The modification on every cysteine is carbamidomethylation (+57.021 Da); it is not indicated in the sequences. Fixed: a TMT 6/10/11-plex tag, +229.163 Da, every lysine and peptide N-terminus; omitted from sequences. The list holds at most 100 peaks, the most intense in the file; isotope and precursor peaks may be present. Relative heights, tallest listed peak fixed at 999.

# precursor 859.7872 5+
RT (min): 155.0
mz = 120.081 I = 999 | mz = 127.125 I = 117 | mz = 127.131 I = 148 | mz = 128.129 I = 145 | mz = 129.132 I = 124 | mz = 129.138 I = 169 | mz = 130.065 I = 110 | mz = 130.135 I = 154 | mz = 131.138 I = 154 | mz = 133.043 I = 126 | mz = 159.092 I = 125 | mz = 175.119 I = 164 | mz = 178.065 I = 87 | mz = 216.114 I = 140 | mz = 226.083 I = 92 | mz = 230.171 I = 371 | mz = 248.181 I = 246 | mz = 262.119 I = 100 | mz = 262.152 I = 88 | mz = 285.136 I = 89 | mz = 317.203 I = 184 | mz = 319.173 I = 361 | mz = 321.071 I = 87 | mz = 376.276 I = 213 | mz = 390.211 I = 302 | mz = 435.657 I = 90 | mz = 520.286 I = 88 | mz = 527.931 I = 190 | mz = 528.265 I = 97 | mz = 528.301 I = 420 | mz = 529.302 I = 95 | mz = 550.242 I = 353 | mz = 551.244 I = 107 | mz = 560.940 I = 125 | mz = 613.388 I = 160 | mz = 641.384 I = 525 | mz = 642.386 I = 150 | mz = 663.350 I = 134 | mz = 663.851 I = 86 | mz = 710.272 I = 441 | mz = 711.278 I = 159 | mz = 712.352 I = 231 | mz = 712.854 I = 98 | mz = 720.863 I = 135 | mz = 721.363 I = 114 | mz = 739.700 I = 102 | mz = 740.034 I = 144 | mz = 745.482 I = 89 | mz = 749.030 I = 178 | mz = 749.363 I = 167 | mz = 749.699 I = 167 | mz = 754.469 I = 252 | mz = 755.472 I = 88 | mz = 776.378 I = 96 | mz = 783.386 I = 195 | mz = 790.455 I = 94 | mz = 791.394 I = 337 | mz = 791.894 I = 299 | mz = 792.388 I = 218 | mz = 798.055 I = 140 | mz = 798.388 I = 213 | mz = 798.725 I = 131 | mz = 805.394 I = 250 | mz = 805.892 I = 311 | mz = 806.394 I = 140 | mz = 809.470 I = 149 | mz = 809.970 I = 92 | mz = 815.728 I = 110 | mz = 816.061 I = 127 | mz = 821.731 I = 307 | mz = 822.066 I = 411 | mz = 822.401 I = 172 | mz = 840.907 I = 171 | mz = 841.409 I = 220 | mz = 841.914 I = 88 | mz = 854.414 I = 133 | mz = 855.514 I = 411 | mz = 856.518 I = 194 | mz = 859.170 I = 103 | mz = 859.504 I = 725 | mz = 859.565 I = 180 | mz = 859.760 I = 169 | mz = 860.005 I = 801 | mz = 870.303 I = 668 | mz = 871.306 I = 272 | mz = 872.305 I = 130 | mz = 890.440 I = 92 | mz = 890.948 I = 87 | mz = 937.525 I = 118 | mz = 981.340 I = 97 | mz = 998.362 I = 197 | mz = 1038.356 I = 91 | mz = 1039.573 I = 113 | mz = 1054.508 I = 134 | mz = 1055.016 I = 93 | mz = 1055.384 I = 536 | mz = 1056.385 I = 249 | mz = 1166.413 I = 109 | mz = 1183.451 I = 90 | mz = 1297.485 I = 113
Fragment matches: 120.081 is Imm-F | 870.303 is y7 | 1055.384 is y9 | 641.384 is b4 | 710.272 is y6 | 528.301 is b3 | 230.171 is intact tag | 319.173 is y3 | 550.242 is y5 | 390.211 is y4 | 871.306 is y7 isotope | 754.469 is b5 | 1056.385 is y9 isotope | 998.362 is y8 | 317.203 is b1 | 129.138 is tag reporter | 175.119 is y1 | 613.388 is a4 | 711.278 is y6 isotope | 131.138 is tag reporter | 130.135 is tag reporter | 642.386 is b4 isotope | 127.131 is tag reporter | 128.129 is tag reporter | 872.305 is y7 2nd isotope | 133.043 is Imm-C(cam) | 159.092 is Imm-W | 129.132 is tag reporter | 127.125 is tag reporter | 1297.485 is y11 | 1166.413 is y10-NH3 | 551.244 is y5 isotope | 262.119 is internal-FN | 981.340 is y8-NH3 | 529.302 is b3 isotope | 1038.356 is y9-NH3 | 435.657 is y7^2+ | 1183.451 is y10 | 285.136 is internal-HF | 262.152 is y2 | 755.472 is b5 isotope | 321.071 is internal-CC
Sequences that fit:
- SPNIIM[Oxidation]SDADM[Oxidation]DWAVEQAHFALFFNQGQCCCAGSR (high)
Chemical formula: C179[13C]4H273N50[15N]O59S5 | Monoisotopic mass: 4293.8638 Da | Precursor mass error: +8.3 ppm | Share of listed intensity explained: 47% | Bond coverage: 15 of 34 | Taxon: Homo sapiens | Measured neutral mass: 4293.900 Da | Stretches of unproven order: P2-N3, M6-F24

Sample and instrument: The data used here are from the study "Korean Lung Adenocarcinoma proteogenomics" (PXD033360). Organism of origin: Homo sapiens. Experimental condition: material: lung tissue; clinical group: never-smoker lung adenocarcinoma without EGFR or ALK alteration; extract: tryptic peptides, high-pH reversed-phase fraction, global proteome; fraction: 2. Enzyme used for proteolysis: trypsin. These are HCD spectra acquired on Q Exactive.